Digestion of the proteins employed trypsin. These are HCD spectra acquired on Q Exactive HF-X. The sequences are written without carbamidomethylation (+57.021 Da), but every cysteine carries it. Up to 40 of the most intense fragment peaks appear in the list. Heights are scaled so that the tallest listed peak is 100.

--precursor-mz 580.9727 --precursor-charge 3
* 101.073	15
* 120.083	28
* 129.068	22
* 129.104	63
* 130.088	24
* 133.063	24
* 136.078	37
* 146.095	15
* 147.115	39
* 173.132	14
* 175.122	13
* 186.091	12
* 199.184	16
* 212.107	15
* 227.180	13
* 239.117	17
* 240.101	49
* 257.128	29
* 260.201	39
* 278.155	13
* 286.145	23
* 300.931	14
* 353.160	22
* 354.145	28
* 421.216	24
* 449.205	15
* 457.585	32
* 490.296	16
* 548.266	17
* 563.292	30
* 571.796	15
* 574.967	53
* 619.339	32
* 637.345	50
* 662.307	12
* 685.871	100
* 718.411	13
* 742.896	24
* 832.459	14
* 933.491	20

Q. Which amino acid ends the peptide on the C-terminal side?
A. That is lysine (K).

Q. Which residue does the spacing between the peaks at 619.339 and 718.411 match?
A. Delta = 99.072; match: valine (V) (residue mass 99.068).

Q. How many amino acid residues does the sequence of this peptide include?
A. It contains 15 residues.

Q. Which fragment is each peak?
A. y1 +K = 147.115; y2 +L = 260.201; y4 +TE = 490.296; y5 +E = 619.339; y6 +V = 718.411; y7 +N = 832.459; y11^2+ = 637.345; y12^2+ +P = 685.871; y12^3+ = 457.585; y13^2+ +N = 742.896; b2 +QQ = 257.128; y1-H2O = 129.104; y1-NH3 = 130.088; b2-H2O = 239.117; b2-NH3 = 240.101; b3-H2O = 353.160; b3-NH3 = 354.145; a1 = 101.073; precursor-H2O^3+ = 574.967; internal NP = 212.107

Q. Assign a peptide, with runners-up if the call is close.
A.
1) QQNPPDKTNVETELK (very high)